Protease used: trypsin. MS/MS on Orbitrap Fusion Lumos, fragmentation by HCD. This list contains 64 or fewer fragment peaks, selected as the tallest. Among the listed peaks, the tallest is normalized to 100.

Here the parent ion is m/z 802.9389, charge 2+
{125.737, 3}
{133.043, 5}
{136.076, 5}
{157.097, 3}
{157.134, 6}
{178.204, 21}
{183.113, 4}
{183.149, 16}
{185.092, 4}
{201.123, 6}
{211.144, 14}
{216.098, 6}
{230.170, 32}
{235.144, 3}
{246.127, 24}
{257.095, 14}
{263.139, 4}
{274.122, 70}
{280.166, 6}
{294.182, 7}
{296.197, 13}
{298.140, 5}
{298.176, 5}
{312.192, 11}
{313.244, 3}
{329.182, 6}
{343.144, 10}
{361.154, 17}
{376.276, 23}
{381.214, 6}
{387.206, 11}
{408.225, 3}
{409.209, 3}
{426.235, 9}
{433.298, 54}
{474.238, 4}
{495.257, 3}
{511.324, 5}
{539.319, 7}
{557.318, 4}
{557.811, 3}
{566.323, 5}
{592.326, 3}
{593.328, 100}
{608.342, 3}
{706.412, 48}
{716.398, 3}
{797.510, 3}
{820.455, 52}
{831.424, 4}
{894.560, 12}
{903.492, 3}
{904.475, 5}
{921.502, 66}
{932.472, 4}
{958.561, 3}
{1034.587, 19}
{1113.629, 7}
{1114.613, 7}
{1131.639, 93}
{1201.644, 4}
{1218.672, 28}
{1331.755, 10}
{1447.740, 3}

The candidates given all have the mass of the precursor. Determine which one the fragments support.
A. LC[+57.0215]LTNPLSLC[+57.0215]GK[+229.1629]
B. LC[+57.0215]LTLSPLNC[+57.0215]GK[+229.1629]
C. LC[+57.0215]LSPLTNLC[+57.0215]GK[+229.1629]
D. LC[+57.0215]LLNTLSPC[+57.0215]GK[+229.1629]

Answer: C
Count of matched b and y ions: 8 for A, 8 for B, 14 for C and 7 for D.

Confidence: 0.99
Annotated peaks: 133.043 = imm(C(cam)), 157.097 = internal SP-CO, 183.113 = internal LS-H2O, 183.149 = internal PL-CO, 185.092 = internal SP, 201.123 = internal LS, 211.144 = internal PL, 216.098 = internal TN, 230.170 = cleaved tag, 246.127 = a2+, 274.122 = b2+, 280.166 = internal LSP-H2O, 294.182 = internal PLT-H2O, 298.176 = internal LSP, 312.192 = internal PLT, 329.182 = internal LTN, 343.144 = internal C[+57.0215]LS-H2O, 361.154 = internal C[+57.0215]LS, 376.276 = y1+, 387.206 = b3+, 426.235 = internal PLTN, 433.298 = y2+, 474.238 = b4+, 539.319 = internal PLTNL, 557.318 = y8-H2O++, 557.811 = y8-NH3++, 566.323 = y8++, 593.328 = y3+, 706.412 = y4+, 820.455 = y5+, 903.492 = y6-H2O+, 904.475 = y6-NH3+, 921.502 = y6+, 1034.587 = y7+, 1113.629 = y8-H2O+, 1114.613 = y8-NH3+, 1131.639 = y8+, 1201.644 = y9-NH3+, 1218.672 = y9+, 1331.755 = y10+